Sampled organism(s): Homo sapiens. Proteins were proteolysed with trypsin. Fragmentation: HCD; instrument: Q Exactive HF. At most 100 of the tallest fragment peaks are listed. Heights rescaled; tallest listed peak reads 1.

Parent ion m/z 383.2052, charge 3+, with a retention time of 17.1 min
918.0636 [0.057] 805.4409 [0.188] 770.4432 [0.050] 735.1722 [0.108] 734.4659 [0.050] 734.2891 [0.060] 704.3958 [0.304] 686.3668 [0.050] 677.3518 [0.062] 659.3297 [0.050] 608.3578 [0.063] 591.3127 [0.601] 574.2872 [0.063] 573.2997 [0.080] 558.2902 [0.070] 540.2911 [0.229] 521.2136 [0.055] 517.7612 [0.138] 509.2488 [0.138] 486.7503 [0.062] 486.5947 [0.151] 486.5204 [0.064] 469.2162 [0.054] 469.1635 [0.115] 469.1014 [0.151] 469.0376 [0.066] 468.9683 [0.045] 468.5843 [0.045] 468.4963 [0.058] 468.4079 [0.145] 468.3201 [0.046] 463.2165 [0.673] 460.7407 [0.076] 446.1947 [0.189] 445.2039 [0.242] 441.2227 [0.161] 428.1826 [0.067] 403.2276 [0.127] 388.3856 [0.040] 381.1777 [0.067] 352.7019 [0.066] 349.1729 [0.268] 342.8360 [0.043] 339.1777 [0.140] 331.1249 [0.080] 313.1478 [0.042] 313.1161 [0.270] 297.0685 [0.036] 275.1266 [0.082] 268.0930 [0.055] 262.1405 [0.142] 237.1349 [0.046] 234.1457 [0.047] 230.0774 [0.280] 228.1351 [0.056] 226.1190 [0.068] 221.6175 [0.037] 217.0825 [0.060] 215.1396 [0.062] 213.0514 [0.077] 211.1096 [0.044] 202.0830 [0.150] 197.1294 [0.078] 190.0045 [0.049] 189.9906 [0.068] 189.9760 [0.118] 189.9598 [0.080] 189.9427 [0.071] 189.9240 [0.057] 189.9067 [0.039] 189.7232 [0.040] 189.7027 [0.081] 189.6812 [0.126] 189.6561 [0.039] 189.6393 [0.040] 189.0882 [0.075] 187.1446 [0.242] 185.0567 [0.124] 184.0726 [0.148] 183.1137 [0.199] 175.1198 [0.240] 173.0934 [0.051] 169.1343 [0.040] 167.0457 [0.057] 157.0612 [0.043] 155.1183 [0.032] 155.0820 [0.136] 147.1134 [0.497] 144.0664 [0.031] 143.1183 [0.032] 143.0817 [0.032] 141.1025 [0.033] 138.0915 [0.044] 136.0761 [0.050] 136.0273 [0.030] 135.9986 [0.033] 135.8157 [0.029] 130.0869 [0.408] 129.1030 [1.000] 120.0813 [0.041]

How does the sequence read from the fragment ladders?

With a charge of 3+, the precursor at m/z 383.2052 amounts to 1146.594 Da as a neutral molecule.

Series: y; read from: C-terminus; start: water plus a proton (19.018):
y1 147.1134: +128.0956 = K
y2 262.1405: +115.0271 = D
y3 349.1729: +87.0324 = S
y4 463.2165: +114.0436 = N
y5 591.3127: +128.0962 = K
y6 704.3958: +113.0831 = L/I
y7 805.4409: +101.0451 = T
Spacing between the final y ion and MH+: 342.16 = a gap of unknown composition

These singly charged ions give only part of the sequence: (342.16 Da)TLKNSDK. L stands for leucine or isoleucine, which have the same mass.

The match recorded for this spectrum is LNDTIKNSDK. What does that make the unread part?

Gap 342.16 -> LND (342.154)
Whole peptide: calculated 1146.588 Da, measured 1146.594.

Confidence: 99%
Fragment assignments: y1-H2O = 129.10 | y4 = 463.22 | y5 = 591.31 | y1 = 147.11 | y1-NH3 = 130.09 | y6 = 704.40 | NDT-H2O internal = 313.12 | y3 = 349.17 | y4-H2O = 445.20 | y4-NH3 = 446.19 | y7 = 805.44 | y2 = 262.14 | y9-NH3^2 = 509.25 | y9^2 = 517.76 | y7^2 = 403.23 | NDT internal = 331.12 | y5-H2O = 573.30 | y8^2 = 460.74 | y6^2 = 352.70 | y5-NH3 = 574.29 | b2 = 228.14 | b2-NH3 = 211.11